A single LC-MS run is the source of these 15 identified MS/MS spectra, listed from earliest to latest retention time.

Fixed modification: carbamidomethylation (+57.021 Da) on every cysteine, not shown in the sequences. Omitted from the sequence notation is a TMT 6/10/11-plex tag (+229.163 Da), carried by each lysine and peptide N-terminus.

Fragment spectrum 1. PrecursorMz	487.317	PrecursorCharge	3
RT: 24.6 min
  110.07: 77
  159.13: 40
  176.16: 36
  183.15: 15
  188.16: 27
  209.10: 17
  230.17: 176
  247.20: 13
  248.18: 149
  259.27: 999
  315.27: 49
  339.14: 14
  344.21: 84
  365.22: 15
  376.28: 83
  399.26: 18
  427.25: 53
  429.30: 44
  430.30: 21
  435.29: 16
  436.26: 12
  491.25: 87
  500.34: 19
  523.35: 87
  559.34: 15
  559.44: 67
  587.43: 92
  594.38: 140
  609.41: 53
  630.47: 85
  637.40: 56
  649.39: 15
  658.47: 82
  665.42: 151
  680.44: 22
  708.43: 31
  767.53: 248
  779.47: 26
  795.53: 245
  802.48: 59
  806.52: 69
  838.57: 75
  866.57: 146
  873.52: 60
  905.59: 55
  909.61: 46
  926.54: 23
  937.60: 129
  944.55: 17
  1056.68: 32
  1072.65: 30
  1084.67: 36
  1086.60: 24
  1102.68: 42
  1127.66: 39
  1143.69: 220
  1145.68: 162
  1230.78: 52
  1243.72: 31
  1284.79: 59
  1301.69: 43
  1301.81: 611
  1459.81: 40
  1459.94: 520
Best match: KAHAAFK 0.99
Explained peaks:
376.28 → y1
523.35 → y2
594.38 → y3
665.42 → y4
802.48 → y5
873.52 → y6
587.43 → b1
658.47 → b2
795.53 → b3
866.57 → b4
937.60 → b5
1084.67 → b6
559.44 → a1
630.47 → a2
767.53 → a3
838.57 → a4
909.61 → a5
1056.68 → a6
1459.94 → precursor
110.07 → imm(H)
230.17 → tag ion

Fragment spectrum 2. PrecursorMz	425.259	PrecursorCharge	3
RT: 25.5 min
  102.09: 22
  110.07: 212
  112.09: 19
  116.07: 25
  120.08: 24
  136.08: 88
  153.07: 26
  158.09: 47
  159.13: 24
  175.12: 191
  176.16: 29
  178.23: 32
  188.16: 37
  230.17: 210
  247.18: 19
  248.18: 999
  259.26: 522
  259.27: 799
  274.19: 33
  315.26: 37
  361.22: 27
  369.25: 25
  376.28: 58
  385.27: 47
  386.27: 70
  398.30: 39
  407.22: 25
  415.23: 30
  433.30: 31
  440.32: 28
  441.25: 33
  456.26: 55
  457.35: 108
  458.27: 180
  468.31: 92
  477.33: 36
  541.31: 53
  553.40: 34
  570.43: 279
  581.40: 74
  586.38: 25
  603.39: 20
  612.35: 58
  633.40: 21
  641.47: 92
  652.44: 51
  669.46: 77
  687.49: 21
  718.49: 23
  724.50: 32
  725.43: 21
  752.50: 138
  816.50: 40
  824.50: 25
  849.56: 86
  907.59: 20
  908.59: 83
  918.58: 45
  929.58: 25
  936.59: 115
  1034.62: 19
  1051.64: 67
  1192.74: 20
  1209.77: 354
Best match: RVIAM[Oxidation]PSVR 0.99
Explained peaks:
175.12 → y1
274.19 → y2
361.22 → y3
458.27 → y4
386.27 → b1
669.46 → b4
816.50 → b5
158.09 → y1-17
441.25 → y4-17
541.31 → y5-64
612.35 → y6-64
725.43 → y7-64
824.50 → y8-64
468.31 → b2-17
581.40 → b3-17
652.44 → b4-17
752.50 → b5-64
936.59 → b7-64
457.35 → a2
570.43 → a3
641.47 → a4
112.09 → imm(R-17)
230.17 → tag ion

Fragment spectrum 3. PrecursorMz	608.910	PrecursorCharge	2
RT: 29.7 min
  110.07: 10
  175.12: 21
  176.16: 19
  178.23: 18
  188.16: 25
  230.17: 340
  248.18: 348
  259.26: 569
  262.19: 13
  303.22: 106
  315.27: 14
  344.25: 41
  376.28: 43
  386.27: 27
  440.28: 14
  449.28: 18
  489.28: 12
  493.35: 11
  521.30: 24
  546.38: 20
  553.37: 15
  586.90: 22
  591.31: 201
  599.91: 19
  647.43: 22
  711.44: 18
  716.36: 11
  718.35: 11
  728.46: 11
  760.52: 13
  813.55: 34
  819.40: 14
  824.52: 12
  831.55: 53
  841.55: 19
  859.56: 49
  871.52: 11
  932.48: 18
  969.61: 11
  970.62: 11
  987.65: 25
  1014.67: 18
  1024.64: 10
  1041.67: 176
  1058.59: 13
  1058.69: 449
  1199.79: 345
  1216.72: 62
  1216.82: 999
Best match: RAITGIK 0.90
Explained peaks:
376.28 → y1
546.38 → y3
647.43 → y4
760.52 → y5
831.55 → y6
386.27 → b1
728.46 → b5
841.55 → b6
440.28 → b2-17
553.37 → b3-17
711.44 → b5-17
824.52 → b6-17
813.55 → a6
599.91 → precursor-18^2
1216.82 → precursor
230.17 → tag ion

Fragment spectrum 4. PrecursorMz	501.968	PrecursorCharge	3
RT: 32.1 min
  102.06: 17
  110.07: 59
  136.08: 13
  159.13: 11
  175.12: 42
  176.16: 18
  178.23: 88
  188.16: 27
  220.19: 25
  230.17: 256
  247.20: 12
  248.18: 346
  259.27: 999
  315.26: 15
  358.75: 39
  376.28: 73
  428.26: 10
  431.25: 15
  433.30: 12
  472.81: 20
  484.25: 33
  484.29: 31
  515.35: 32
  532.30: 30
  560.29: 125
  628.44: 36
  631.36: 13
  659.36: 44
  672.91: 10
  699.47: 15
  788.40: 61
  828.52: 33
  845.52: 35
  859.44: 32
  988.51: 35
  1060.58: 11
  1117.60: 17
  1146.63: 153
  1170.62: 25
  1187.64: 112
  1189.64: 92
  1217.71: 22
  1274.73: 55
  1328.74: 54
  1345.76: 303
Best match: GGSEVEALRK 0.99
Explained peaks:
376.28 → y1
358.75 → y4^2
472.81 → y6^2
1217.71 → y9
431.25 → b3
560.29 → b4
659.36 → b5
788.40 → b6
859.44 → b7
515.35 → y2-17
628.44 → y3-17
699.47 → y4-17
828.52 → y5-17
532.30 → a4
631.36 → a5
102.06 → imm(E)
230.17 → tag ion

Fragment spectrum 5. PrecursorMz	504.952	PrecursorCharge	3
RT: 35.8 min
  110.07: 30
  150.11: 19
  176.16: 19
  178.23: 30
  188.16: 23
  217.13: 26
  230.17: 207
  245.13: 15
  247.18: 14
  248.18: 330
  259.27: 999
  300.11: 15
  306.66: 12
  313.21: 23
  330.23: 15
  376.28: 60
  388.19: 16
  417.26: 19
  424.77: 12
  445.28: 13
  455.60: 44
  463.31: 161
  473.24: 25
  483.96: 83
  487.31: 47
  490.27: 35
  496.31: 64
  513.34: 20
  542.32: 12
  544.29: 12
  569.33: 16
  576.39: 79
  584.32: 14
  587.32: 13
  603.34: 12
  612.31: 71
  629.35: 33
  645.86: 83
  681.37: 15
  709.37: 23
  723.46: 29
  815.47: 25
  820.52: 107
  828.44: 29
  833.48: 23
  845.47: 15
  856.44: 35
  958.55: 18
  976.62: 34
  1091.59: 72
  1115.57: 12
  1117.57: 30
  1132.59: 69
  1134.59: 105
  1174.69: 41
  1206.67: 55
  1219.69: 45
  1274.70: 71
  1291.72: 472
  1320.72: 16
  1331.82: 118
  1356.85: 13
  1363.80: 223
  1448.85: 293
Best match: M[Oxidation]CRPFISK 0.90
Explained peaks:
376.28 → y1
463.31 → y2
576.39 → y3
723.46 → y4
820.52 → y5
976.62 → y6
473.24 → b2-64
230.17 → tag ion

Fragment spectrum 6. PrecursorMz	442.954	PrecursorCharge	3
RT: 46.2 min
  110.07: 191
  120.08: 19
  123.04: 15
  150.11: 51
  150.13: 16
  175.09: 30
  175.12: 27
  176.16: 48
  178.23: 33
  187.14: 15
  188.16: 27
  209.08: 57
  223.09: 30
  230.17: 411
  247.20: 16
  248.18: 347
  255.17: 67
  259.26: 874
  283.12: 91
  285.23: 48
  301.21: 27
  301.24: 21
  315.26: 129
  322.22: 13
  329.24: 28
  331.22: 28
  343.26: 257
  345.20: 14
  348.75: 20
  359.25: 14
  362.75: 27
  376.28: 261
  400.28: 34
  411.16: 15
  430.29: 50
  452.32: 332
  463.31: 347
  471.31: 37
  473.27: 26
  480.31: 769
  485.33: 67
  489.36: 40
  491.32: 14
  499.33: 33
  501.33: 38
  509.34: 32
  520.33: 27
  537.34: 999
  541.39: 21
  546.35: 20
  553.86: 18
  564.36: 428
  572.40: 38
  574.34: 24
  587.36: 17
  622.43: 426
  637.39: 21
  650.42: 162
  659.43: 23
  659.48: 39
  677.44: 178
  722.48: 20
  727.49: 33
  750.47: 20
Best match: IHGILTSK 0.99
Explained peaks:
376.28 → y1
463.31 → y2
564.36 → y3
677.44 → y4
343.26 → b1
480.31 → b2
537.34 → b3
650.42 → b4
359.25 → y1-17
546.35 → y3-18
659.43 → y4-18
315.26 → a1
452.32 → a2
509.34 → a3
622.43 → a4
110.07 → imm(H)
230.17 → tag ion

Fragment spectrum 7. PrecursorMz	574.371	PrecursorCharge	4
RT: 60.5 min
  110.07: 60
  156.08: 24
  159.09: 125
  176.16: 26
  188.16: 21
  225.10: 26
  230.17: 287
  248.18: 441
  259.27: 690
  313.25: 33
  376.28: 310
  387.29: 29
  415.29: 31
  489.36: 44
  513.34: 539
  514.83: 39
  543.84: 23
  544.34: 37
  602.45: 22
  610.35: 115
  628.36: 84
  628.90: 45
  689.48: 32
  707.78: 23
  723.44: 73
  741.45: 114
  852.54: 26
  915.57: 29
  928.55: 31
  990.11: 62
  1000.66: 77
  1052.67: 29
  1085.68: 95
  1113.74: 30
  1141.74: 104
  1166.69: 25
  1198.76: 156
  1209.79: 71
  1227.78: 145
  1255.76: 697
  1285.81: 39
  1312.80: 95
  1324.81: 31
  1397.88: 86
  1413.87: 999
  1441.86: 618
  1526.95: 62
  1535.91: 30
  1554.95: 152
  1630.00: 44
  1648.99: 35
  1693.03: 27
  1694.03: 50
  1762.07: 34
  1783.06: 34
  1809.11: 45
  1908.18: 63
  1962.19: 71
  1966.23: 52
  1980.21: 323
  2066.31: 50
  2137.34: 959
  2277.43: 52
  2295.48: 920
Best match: VKGNLDKYSLLK 0.90
Explained peaks:
376.28 → y1
489.36 → y2
602.45 → y3
689.48 → y4
852.54 → y5
1966.23 → y11
1085.68 → b6
1693.03 → b9
230.17 → tag ion
1694.03 → b9 13C

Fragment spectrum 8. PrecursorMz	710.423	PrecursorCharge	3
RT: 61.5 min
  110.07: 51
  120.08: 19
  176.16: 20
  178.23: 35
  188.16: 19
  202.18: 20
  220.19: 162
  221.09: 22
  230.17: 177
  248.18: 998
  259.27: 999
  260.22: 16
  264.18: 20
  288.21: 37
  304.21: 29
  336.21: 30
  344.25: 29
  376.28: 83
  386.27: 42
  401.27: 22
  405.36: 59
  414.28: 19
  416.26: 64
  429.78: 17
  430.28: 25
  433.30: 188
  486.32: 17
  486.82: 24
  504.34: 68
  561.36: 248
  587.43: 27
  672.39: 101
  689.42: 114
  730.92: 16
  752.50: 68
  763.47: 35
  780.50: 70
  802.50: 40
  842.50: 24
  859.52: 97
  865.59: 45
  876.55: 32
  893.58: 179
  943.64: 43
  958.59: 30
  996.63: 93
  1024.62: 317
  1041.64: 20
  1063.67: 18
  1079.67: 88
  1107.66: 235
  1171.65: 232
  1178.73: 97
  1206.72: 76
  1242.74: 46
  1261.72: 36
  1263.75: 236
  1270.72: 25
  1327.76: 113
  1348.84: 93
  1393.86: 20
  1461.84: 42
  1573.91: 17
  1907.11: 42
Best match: RPPTVIMM[Oxidation]VGLQGAGK 0.85
Explained peaks:
376.28 → y1
433.30 → y2
504.34 → y3
561.36 → y4
689.42 → y5
802.50 → y6
859.52 → y7
958.59 → y8
386.27 → b1
780.50 → b5
893.58 → b6
1024.62 → b7
1171.65 → b8
1270.72 → b9
1327.76 → b10
672.39 → y5-17
842.50 → y7-17
763.47 → b5-17
876.55 → b6-17
1107.66 → b8-64
1206.72 → b9-64
1263.75 → b10-64
752.50 → a5
865.59 → a6
996.63 → a7
1242.74 → a9
230.17 → tag ion

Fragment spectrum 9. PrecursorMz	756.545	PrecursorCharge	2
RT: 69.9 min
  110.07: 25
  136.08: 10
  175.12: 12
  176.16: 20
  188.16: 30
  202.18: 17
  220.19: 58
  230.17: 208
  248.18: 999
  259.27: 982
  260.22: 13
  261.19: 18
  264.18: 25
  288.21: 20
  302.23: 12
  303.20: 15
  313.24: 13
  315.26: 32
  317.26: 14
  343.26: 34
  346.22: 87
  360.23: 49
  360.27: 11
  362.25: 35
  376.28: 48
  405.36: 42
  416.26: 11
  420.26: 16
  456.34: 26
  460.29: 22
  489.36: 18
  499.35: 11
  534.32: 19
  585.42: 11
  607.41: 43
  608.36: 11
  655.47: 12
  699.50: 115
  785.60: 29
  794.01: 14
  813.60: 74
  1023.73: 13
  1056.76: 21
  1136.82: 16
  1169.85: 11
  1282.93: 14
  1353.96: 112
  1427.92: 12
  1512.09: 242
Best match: LLKPLLK 0.90
Explained peaks:
376.28 → y1
489.36 → y2
699.50 → y4
1056.76 → y5
1169.85 → y6
585.42 → y6^2
343.26 → b1
456.34 → b2
813.60 → b3
1023.73 → b5
1136.82 → b6
315.26 → a1
785.60 → a3
1512.09 → precursor
230.17 → tag ion

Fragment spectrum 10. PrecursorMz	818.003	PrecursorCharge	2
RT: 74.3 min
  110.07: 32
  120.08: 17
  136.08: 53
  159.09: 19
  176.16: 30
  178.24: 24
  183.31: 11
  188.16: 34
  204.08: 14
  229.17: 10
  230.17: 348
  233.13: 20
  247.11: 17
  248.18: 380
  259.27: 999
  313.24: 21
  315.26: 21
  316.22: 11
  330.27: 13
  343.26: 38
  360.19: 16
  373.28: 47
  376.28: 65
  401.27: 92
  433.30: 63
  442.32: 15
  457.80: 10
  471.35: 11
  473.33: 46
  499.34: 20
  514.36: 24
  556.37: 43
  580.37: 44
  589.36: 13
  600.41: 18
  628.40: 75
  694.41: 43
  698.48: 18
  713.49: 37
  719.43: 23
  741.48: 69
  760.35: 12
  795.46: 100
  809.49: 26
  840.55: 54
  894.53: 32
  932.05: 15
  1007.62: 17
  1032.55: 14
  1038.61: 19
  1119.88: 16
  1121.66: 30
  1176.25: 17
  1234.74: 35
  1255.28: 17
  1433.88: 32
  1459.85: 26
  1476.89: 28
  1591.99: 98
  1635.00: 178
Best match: LREIVSFANK 0.90
Explained peaks:
376.28 → y1
795.46 → y5
894.53 → y6
1007.62 → y7
343.26 → b1
628.40 → b3
741.48 → b4
840.55 → b5
315.26 → a1
600.41 → a3
713.49 → a4
809.49 → precursor-17^2
1635.00 → precursor
120.08 → imm(F)
230.17 → tag ion

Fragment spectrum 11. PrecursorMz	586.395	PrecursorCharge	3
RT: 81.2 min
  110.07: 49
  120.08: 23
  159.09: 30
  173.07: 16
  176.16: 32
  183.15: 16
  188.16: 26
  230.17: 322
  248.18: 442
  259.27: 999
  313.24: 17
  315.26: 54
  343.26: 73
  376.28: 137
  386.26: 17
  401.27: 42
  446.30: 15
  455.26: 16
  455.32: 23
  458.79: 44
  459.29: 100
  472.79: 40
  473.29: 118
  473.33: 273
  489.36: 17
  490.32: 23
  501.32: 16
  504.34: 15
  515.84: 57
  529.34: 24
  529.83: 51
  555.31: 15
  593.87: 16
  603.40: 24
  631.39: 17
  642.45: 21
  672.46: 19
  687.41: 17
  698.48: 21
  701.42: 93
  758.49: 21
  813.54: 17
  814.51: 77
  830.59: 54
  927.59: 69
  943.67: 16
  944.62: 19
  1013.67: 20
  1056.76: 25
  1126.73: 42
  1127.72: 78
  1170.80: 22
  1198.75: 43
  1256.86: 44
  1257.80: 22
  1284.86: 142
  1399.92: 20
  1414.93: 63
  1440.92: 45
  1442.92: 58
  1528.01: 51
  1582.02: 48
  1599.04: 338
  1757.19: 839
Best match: LMINLLKPK 0.99
Explained peaks:
376.28 → y1
473.33 → y2
830.59 → y3
943.67 → y4
1056.76 → y5
1170.80 → y6
642.45 → y7^2
1414.93 → y8
343.26 → b1
701.42 → b4
814.51 → b5
927.59 → b6
1284.86 → b7
455.32 → y2-18
315.26 → a1
446.30 → a2
1256.86 → a7
698.48 → NLLK internal
230.17 → tag ion

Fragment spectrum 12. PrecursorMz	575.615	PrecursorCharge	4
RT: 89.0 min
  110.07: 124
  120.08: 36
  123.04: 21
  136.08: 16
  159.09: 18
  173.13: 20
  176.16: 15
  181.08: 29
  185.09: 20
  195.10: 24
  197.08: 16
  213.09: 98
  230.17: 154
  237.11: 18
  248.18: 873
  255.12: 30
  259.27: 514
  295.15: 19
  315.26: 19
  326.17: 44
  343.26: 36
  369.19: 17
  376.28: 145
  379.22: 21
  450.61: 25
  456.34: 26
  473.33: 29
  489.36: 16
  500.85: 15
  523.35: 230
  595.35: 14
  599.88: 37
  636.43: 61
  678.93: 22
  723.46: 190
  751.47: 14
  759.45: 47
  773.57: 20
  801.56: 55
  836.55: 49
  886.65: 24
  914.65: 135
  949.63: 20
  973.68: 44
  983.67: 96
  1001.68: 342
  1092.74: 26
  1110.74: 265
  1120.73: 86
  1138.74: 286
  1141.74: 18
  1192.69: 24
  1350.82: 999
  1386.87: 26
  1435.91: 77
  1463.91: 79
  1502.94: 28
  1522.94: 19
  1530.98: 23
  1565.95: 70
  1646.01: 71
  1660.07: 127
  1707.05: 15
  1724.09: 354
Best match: KTLLSHPDLLSIFK 0.99
Explained peaks:
376.28 → y1
523.35 → y2
636.43 → y3
723.46 → y4
836.55 → y5
949.63 → y6
801.56 → b3
914.65 → b4
1001.68 → b5
1138.74 → b6
1350.82 → b8
1463.91 → b9
983.67 → b5-18
1120.73 → b6-18
1646.01 → b11-18
773.57 → a3
886.65 → a4
973.68 → a5
1110.74 → a6
1435.91 → a9
185.09 → PD-28 internal
213.09 → PD internal
326.17 → PDL internal
110.07 → imm(H)
120.08 → imm(F)
230.17 → tag ion

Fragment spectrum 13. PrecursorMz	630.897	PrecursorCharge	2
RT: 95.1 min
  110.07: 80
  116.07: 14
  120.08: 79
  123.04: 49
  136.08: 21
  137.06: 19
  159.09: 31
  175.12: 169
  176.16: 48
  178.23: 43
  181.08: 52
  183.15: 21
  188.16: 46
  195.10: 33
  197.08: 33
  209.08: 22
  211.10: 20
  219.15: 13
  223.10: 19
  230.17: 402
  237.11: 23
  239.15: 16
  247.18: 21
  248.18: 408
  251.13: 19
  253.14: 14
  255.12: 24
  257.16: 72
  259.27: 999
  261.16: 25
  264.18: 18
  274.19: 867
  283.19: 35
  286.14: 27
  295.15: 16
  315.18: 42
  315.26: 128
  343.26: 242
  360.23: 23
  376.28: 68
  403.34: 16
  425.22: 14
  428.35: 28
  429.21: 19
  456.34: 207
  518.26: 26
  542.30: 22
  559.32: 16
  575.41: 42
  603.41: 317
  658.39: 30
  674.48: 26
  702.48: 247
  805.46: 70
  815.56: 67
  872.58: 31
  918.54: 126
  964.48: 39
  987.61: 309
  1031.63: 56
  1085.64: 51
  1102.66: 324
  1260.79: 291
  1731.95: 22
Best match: LLFVLGDVR 0.99
Explained peaks:
175.12 → y1
274.19 → y2
559.32 → y5
658.39 → y6
805.46 → y7
918.54 → y8
343.26 → b1
456.34 → b2
603.41 → b3
702.48 → b4
815.56 → b5
872.58 → b6
987.61 → b7
257.16 → y2-17
429.21 → y4-17
542.30 → y5-17
315.26 → a1
428.35 → a2
575.41 → a3
674.48 → a4
1260.79 → precursor
261.16 → LF internal
286.14 → LGD internal
360.23 → LFV internal
120.08 → imm(F)
230.17 → tag ion

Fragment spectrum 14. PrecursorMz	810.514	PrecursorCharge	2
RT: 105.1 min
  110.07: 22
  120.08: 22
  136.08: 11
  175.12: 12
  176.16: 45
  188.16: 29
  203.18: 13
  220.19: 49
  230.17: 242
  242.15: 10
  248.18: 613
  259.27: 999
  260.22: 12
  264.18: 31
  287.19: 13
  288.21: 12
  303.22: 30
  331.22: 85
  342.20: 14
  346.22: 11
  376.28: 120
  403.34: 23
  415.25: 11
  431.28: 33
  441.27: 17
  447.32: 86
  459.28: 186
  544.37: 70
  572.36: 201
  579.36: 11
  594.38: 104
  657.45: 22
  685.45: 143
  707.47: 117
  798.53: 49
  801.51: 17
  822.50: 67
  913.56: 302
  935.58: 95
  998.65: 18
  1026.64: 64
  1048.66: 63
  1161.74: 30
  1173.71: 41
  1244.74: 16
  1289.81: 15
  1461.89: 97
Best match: TQLILDIFAK 0.99
Explained peaks:
376.28 → y1
447.32 → y2
594.38 → y3
707.47 → y4
822.50 → y5
935.58 → y6
1048.66 → y7
1161.74 → y8
1289.81 → y9
331.22 → b1
459.28 → b2
572.36 → b3
685.45 → b4
798.53 → b5
913.56 → b6
1026.64 → b7
1173.71 → b8
1244.74 → b9
441.27 → b2-18
303.22 → a1
431.28 → a2
544.37 → a3
657.45 → a4
998.65 → a7
801.51 → precursor-18^2
242.15 → QL internal
342.20 → ILD internal
120.08 → imm(F)
230.17 → tag ion

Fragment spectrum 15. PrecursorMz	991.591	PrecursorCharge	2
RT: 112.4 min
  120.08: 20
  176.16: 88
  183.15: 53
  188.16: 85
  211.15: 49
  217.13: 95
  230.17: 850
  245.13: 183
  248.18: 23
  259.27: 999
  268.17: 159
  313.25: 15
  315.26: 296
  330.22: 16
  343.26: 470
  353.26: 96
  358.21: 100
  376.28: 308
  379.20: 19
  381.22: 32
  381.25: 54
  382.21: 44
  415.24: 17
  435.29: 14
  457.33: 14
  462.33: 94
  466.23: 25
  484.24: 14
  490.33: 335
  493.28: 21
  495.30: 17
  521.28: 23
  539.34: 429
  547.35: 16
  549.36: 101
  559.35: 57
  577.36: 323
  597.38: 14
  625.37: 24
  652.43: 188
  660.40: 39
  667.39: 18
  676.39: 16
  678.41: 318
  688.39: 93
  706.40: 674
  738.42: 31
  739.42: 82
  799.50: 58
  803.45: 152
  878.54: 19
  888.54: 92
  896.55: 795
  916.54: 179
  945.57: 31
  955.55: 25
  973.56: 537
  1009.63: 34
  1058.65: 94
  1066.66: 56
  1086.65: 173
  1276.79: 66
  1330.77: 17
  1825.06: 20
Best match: LFSEPLGIPFIYK 0.99
Explained peaks:
376.28 → y1
539.34 → y2
652.43 → y3
799.50 → y4
896.55 → y5
1009.63 → y6
1066.66 → y7
1276.79 → y9
343.26 → b1
490.33 → b2
577.36 → b3
706.40 → b4
803.45 → b5
916.54 → b6
973.56 → b7
1086.65 → b8
1330.77 → b10
738.42 → y11-17^2
559.35 → b3-18
688.39 → b4-18
955.55 → b7-18
315.26 → a1
462.33 → a2
549.36 → a3
678.41 → a4
888.54 → a6
945.57 → a7
1058.65 → a8
183.15 → PL-28 internal
211.15 → PL internal
217.13 → PF-28 internal
245.13 → PF internal
268.17 → PLG internal
358.21 → IPF internal
381.25 → PLGI internal
415.24 → GIPF internal
521.28 → PFIY internal
625.37 → PLGIPF internal
120.08 → imm(F)
230.17 → tag ion

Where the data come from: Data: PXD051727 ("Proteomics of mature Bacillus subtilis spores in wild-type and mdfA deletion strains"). The biological source of the sample is Bacillus subtilis PY79. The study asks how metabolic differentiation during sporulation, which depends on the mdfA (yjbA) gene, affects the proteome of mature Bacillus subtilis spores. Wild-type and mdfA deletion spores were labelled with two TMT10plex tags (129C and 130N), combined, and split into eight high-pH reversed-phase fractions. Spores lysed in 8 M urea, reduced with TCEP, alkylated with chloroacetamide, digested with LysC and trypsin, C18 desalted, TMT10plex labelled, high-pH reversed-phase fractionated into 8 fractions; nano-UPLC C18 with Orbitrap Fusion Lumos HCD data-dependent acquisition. Sample details: strain: PY79; material: mature spores; extract: high pH reversed-phase peptide fraction; fraction: 8. Digested with trypsin.